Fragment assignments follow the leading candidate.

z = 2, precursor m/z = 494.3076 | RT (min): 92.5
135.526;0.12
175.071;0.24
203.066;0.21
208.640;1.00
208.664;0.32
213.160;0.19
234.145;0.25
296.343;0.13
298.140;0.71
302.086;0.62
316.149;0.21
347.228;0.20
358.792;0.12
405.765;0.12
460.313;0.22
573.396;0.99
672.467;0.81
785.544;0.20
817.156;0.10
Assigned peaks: y2 234.145 | y3 347.228 | y4 460.313 | y5 573.396 | y6 672.467 | y7 785.544 | b2 203.066 | b3 316.149 | b3-H2O 298.140 | a2 175.071 | internal LV 213.160
Putative peptide: DSLVILLSK
Estimated probability: 99%
Not ruled out: none found
Modified residues: none; Molecular formula: C45H82N10O14; Bond coverage: 6 of 8; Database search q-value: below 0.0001; From protein: Fructosamine deglycase (BSQ49_12370, A0A3Q8CB36); Organism: Liquorilactobacillus hordei; Residues the ladder does not order: D1-S2, S8-K9

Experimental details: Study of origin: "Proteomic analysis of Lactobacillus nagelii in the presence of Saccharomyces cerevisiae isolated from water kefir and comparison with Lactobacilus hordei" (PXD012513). Recorded for this sample: organism: Liquorilactobacillus hordei; strain: TMW 1.1822; material: whole culture cells; treatment: none (single culture); time: 10 hour; medium: water kefir medium. Protease used: trypsin. The instrument in this experiment was Q Exactive HF; ions were fragmented by HCD.